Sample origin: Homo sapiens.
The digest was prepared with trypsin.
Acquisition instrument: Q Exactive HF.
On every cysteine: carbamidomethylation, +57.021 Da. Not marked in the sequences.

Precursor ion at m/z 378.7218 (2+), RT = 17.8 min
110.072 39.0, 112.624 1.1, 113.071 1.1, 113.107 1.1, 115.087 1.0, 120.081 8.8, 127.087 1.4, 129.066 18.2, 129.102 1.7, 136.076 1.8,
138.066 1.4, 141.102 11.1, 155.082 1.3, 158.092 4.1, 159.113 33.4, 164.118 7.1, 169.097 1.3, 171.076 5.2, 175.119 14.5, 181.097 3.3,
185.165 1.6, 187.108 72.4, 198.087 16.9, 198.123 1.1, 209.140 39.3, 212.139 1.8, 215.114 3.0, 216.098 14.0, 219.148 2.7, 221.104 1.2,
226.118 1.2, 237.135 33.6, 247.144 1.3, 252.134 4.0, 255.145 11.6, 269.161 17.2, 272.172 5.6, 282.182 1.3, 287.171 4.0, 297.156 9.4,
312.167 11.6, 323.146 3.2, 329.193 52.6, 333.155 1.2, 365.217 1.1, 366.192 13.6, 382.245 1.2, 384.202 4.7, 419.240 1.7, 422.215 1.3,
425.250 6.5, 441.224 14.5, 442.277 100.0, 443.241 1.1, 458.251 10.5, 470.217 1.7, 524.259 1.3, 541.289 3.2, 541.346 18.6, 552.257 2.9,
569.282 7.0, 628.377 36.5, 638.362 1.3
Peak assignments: 127.087 internal GP-CO, 129.066 b2, 155.082 internal GP, 158.092 y1-NH3, 159.113 internal SV-CO, 169.097 internal SV-H2O, 175.119 y1, 187.108 internal SV, 198.087 b3-H2O, 216.098 b3, 255.145 y2-NH3, 272.172 y2, 297.156 b4-H2O, 312.167 y3-NH3, 329.193 y3, 425.250 y4-NH3, 442.277 y4, 541.346 y5, 628.377 y6
Candidates, best first:
  GASVLGPR - high, 99%
Modifications: none; Elemental formula: C32H57N11O10; Calculated mass: 755.4290 Da; Mass error: +0.1 ppm; Bonds covered: 6 of 7; Protein match: Matrix metalloproteinase-9 (MMP9, P14780); Position in protein: 592-599; Taxon: Homo sapiens; Precursor neutral mass: 755.429 Da; Residues whose order the peaks leave open: G1-A2